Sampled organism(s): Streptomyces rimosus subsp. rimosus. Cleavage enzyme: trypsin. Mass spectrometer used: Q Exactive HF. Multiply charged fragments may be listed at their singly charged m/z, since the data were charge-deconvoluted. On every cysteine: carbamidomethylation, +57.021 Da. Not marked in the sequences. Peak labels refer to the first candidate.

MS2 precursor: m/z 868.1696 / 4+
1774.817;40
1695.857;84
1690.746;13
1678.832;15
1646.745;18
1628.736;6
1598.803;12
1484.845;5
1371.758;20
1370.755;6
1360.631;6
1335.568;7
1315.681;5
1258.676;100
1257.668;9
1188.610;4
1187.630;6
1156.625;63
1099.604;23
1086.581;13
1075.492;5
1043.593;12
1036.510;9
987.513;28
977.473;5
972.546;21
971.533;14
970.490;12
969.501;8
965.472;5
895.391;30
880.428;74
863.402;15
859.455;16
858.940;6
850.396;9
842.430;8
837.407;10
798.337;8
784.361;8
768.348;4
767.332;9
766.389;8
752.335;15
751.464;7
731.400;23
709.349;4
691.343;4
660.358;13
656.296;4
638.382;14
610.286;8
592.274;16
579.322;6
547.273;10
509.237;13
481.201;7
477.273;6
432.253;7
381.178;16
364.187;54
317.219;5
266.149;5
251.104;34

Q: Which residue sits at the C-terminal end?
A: It is lysine (K).

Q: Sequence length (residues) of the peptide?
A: 35 residues long.

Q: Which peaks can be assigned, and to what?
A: y3 = 317.219, y5 = 547.273, y6 = 660.358, y7 = 731.400, y8 = 859.455, y9 = 987.513, y10 = 1086.581, y11 = 1187.630, y12 = 1315.681, y15 = 1598.803, y16 = 1695.857, b8 = 766.389, b9 = 880.428, b10 = 977.473, b15 = 1360.631, b18 = 1646.745, b19 = 1774.817, y8-NH3 = 842.430, y9-H2O = 969.501, y9-NH3 = 970.490, y16-NH3 = 1678.832, b9-NH3 = 863.402, b18-H2O = 1628.736, internal PPA = 266.149, internal PPAD = 381.178, internal PPADQ = 509.237, internal PPADQT = 610.286

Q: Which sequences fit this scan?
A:
#1 KPPGSGNQNPPGGGDTGQQPPADQTVQQALDDAVK [99%]